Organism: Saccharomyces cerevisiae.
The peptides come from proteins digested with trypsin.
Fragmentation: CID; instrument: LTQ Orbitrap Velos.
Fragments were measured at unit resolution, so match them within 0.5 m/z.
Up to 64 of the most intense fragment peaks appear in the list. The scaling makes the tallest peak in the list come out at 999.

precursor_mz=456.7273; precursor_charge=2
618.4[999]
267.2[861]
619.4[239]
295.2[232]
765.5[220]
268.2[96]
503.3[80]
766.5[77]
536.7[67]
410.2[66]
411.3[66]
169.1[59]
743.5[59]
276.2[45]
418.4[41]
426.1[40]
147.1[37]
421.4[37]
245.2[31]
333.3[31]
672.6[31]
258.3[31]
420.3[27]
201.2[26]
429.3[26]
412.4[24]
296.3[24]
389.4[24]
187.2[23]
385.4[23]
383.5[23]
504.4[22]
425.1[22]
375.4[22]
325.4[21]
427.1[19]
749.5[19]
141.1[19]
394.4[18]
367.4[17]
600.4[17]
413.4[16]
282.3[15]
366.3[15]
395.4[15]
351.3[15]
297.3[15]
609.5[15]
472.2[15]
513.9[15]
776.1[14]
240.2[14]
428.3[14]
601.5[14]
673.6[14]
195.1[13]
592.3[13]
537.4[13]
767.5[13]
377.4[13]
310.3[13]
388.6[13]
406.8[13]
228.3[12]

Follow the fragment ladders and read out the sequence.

In neutral form, the 2+ precursor at m/z 456.7273 has a mass of 911.440 Da.

Here is the y series, read from the C-terminus and starting from water plus a proton (19.018):
y1 147.1: +128.1 = K/Q
y2 276.2: +129.1 = E
y3 389.4: +113.2 = L/I
y4 503.3: +113.9 = N
y5 618.4: +115.1 = D
y6 765.5: +147.1 = F
From the last y ion to the intact peptide (MH+): 146.9 = F

Take a proton (1.007) as the start and read the b series from the N-terminus:
b2 295.2: +294.2 = possibly F + F, or F + M(+15.99), or M + Y, or M(+15.99) + M(+15.99) (order not shown)
b3 410.2: +115.0 = D

The matching peptide is FFDNIEK; 911.439 Da is its calculated mass. Caveat: nothing in these steps tells L from I or K from Q.

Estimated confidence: 99%
What each peak is: y1 147.1, y2 276.2, y3 389.4, y4 503.3, y5 618.4, y6 765.5, b2 295.2, b3 410.2, y2-H2O 258.3, a2 267.2, y4 isotope 504.4